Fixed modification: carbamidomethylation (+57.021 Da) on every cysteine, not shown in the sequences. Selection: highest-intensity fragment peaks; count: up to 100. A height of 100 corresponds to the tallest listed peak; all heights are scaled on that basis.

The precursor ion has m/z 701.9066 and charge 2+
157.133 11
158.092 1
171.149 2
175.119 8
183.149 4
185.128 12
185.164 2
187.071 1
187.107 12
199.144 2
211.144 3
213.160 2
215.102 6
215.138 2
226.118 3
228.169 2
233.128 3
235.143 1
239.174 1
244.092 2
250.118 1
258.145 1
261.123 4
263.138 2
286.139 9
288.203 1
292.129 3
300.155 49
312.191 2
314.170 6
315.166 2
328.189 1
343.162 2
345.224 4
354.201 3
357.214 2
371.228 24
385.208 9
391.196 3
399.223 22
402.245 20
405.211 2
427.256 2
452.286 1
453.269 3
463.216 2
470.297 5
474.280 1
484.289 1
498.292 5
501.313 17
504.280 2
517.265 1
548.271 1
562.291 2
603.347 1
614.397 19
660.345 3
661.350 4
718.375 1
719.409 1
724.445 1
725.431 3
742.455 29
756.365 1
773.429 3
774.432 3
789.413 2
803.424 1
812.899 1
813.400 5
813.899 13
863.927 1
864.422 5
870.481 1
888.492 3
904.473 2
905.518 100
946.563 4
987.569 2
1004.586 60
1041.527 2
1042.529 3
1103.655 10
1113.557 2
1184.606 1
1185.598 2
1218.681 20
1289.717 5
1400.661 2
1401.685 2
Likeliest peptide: LADVVYQLVGGLR - firm
PTMs: none
Precursor mass error: +0.5 ppm
Source protein: Inosine-5'-monophosphate dehydrogenase (guaB, O67820)
Residues: 430-442
Annotation:
m/z 905.518: y8
m/z 1004.586: y9
m/z 300.155: b3
m/z 742.455: y7
m/z 371.228: a4
m/z 399.223: b4
m/z 1218.681: y11
m/z 402.245: y4
m/z 614.397: y6
m/z 501.313: y5
m/z 185.128: b2
m/z 187.107: internal DV-CO
m/z 157.133: a2
m/z 1103.655: y10
m/z 286.139: internal ADV
m/z 385.208: internal ADVV
m/z 175.119: y1
m/z 215.102: internal DV
m/z 314.170: internal DVV
m/z 498.292: b5
m/z 1289.717: y12
m/z 470.297: a5
m/z 345.224: y3
m/z 661.350: b6
m/z 725.431: y7-NH3
m/z 292.129: internal YQ
m/z 391.196: internal VYQ
m/z 888.492: y8-NH3
m/z 405.211: internal YQL
m/z 504.280: internal VYQL
m/z 213.160: internal LV
m/z 987.569: y9-NH3
m/z 789.413: b7
m/z 199.144: internal VV
m/z 185.164: internal LV-CO
m/z 263.138: internal VY
m/z 171.149: internal VV-CO
m/z 235.143: internal VY-CO
m/z 158.092: y1-NH3
m/z 187.071: internal AD
m/z 484.289: y5-NH3
m/z 288.203: y2

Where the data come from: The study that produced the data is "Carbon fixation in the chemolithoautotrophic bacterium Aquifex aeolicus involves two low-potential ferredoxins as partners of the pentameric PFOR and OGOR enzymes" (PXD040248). Sample origin: Aquifex aeolicus. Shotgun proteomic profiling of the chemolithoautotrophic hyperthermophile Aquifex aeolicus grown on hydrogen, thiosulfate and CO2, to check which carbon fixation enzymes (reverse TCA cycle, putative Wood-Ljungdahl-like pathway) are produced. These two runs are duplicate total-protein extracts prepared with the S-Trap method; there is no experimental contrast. Sample details: strain: VF5; material: cells; medium: SME mineral medium with thiosulfate under H2/CO2; time: late exponential phase; extract: total protein extract (5% SDS), S-Trap digestion. Digestion of the proteins employed trypsin. Setup: Q Exactive, HCD.